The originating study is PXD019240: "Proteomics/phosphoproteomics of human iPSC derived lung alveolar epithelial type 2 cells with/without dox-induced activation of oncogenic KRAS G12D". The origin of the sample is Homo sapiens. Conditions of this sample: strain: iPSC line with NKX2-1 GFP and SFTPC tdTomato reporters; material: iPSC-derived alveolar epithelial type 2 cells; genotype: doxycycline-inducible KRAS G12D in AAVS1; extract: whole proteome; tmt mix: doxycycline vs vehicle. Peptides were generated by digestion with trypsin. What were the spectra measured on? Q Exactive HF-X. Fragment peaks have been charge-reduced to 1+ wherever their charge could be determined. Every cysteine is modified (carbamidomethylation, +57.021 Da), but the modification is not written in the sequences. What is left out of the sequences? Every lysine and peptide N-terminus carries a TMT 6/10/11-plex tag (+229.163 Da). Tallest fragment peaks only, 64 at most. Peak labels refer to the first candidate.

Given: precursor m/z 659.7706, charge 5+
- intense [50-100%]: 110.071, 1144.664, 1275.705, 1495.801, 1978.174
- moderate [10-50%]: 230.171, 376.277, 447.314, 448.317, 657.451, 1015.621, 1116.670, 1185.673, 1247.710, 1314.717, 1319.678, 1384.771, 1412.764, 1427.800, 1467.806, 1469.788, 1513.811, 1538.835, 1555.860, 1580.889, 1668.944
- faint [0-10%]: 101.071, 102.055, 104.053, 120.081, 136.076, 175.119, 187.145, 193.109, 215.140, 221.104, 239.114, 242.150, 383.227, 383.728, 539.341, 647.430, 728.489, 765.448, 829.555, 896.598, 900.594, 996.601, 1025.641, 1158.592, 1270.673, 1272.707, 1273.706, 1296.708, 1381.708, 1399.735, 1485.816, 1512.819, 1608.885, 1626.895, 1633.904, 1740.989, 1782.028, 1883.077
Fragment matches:
376.277	y1+ +K
539.341	y2+ +Y
896.598	y3+ +K
1025.641	y4+ +E
1185.673	y5+ +C
1314.717	y6+ +E
1427.800	y7+ +L
1555.860	y8+ +Q
1668.944	y9+ +L
1782.028	y10+ +L
1883.077	y11+ +T
829.555	b3+ +LKE
900.594	b4+ +A
1015.621	b5+ +D
1144.664	b6+ +E
1275.705	b7+ +M
1412.764	b8+ +H
1513.811	b9+ +T
1626.895	b10+ +L
1296.708	y6-H2O+
1538.835	y8-NH3+
1495.801	b9-H2O+
1608.885	b10-H2O+
1116.670	a6+
1247.710	a7+
1384.771	a8+
1485.816	a9+
187.145	internal-TL-CO
215.140	internal-TL
221.104	internal-HT-H2O
239.114	internal-HT
242.150	internal-LQ
101.071	imm. Q
102.055	imm. E
104.053	imm. M
110.071	imm. H
136.076	imm. Y
230.171	cleaved tag
Hits:
1. LKEADEMHTLLQLECEKYK (confidence 99%)
Modified residues: only the fixed ones
Formula: C135[13C]16H248N30[15N]4O42S2
Monoisotopic mass: 3293.8175 Da
Precursor mass error: -0.3 ppm
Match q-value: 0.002
From protein: Kinectin (KTN1, Q86UP2)
Order not shown by the fragments: L1-E3